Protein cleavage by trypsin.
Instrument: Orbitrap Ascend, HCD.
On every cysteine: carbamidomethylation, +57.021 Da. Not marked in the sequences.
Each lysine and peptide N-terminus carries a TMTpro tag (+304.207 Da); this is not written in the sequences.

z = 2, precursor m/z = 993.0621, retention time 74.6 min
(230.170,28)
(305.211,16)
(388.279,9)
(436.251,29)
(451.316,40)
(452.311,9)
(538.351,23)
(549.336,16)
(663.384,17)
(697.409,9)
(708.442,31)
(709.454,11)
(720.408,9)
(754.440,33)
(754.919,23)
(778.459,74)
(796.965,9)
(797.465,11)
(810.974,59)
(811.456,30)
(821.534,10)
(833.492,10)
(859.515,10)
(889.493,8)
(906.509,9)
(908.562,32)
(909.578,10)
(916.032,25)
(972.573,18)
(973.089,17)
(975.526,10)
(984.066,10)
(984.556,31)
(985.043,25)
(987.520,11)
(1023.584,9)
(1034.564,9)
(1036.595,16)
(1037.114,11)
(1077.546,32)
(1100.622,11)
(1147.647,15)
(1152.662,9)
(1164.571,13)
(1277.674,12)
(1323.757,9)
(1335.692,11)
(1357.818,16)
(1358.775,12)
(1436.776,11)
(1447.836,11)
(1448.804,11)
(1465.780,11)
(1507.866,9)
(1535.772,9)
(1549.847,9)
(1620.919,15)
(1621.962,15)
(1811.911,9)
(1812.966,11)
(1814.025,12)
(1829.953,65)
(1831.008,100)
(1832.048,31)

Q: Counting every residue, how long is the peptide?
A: 13 amino acid residues.

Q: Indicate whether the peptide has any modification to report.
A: Nope.

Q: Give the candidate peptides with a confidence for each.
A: MLNGLEDSIGLSK (99%)

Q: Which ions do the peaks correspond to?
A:
* 451.316 = y1
* 538.351 = y2
* 708.442 = y4
* 821.534 = y5
* 908.562 = y6
* 1023.584 = y7
* 1152.662 = y8
* 1436.776 = y11
* 1549.847 = y12
* 436.251 = b1
* 549.336 = b2
* 663.384 = b3
* 720.408 = b4
* 833.492 = b5
* 1077.546 = b7
* 1164.571 = b8
* 1277.674 = b9
* 984.066 = precursor-H2O++
* 984.556 = precursor-NH3++
* 305.211 = whole tag

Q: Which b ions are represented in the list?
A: b1, b2, b3, b4, b5, b7, b8 and b9.